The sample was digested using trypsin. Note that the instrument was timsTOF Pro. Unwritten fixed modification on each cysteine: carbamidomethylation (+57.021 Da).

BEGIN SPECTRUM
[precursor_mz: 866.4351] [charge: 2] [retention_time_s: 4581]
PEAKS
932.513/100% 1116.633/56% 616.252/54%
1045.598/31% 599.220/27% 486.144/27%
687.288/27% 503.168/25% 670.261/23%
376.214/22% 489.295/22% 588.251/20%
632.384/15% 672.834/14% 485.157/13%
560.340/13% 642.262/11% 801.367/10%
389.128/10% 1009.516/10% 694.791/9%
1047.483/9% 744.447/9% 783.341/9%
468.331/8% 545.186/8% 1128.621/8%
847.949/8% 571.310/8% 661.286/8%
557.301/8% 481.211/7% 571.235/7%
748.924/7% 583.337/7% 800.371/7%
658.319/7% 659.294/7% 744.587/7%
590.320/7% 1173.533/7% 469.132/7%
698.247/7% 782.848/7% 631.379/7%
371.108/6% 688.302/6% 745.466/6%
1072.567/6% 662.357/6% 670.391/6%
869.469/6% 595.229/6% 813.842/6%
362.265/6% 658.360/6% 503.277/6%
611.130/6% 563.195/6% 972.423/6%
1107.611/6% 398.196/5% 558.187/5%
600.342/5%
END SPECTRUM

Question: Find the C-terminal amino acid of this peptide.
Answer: That is lysine (K).

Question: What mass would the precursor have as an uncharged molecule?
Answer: 1730.856 Da. Working: subtract the proton mass 1.00728 from the m/z, then multiply by 2.

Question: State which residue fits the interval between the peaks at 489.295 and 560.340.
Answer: The step is 71.045; alanine (A) has residue mass 71.037 and matches it.

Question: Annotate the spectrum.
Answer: y3+ +TQK (376.214) | y4+ +L (489.295) | y5+ +A (560.340) | y7+ +IA (744.447) | y9+ +GM (932.513) | y10+ +I (1045.598) | y11+ +A (1116.633) | b4+ (389.128) | b5+ +N (503.168) | b6+ +I (616.252) | b7+ +A (687.288) | b8+ +I (800.371) | b5-H2O+ (485.157) | b5-NH3+ (486.144) | b6-NH3+ (599.220) | b7-NH3+ (670.261) | b8-NH3+ (783.341) | a7+ (659.294)

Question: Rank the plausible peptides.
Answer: GDESNIAIGMIAALTQK
How sure: strong

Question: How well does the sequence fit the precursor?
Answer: Error -18.3 ppm vs. calculated m/z 866.4509.

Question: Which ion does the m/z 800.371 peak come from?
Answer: The peak at m/z 800.371 is the ion b8+, which here means the first 8 residues (GDESNIAI), charge 1+.